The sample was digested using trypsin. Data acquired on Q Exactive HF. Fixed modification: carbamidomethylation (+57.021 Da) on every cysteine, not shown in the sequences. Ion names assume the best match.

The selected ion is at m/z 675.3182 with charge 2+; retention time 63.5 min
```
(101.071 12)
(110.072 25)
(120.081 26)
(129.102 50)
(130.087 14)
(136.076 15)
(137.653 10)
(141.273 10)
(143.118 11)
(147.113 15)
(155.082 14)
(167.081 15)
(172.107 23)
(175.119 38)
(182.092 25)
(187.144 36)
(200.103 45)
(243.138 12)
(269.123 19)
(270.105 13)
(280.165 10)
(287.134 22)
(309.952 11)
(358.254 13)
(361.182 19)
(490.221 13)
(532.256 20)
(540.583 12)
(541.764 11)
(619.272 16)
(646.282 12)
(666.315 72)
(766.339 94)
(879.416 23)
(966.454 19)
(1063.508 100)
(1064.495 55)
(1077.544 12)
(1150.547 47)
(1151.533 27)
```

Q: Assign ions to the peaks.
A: {"y1": 175.119, "y3": 361.182, "y4": 490.221, "y5": 619.272, "y6": 766.339, "y7": 879.416, "y8": 966.454, "y9": 1063.508, "y9^2": 532.256, "y10": 1150.547, "b2": 200.103, "b3": 287.134, "b2-H2O": 182.092, "b3-H2O": 269.123, "b3-NH3": 270.105, "a1": 101.071, "a2": 172.107, "prec-H2O^2": 666.315, "imm(F)": 120.081}

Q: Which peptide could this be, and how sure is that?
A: QASPSIFEEGER, 99%

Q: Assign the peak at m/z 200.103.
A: The m/z 200.103 peak is b2, meaning the first 2 residues (QA), charge 1+.

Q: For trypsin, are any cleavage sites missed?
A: It has none.